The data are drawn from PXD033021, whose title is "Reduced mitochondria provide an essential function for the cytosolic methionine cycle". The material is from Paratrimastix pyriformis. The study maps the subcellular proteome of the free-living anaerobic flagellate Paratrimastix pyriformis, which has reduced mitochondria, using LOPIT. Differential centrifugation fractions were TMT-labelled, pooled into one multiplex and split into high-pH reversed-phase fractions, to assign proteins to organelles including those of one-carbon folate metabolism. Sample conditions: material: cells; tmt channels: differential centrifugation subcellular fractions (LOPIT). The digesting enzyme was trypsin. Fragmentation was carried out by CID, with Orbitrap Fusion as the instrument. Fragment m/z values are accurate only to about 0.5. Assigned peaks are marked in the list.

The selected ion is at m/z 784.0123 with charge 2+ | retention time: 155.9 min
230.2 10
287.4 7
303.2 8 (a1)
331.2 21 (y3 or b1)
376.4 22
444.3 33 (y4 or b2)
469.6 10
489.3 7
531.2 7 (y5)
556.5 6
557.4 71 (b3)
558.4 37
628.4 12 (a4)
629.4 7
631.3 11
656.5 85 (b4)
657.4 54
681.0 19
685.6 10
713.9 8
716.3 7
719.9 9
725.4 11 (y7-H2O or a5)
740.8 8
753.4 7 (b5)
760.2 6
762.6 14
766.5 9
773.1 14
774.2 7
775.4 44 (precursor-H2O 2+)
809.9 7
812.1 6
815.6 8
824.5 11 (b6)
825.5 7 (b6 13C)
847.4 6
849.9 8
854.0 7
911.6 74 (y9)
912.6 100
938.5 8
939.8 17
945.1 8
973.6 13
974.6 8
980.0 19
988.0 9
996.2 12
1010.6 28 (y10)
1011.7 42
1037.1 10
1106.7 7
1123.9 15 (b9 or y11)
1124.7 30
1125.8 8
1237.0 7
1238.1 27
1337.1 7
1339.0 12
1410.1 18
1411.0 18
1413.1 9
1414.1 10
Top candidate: [TMT6plex]-TLLVPAIVSLVGR (prob. 99%)
Precursor error: +1.8 ppm
Matched intensity: 37%
Backbone bonds with an ion: 5 of 12
Observed mass: 1566.010 Da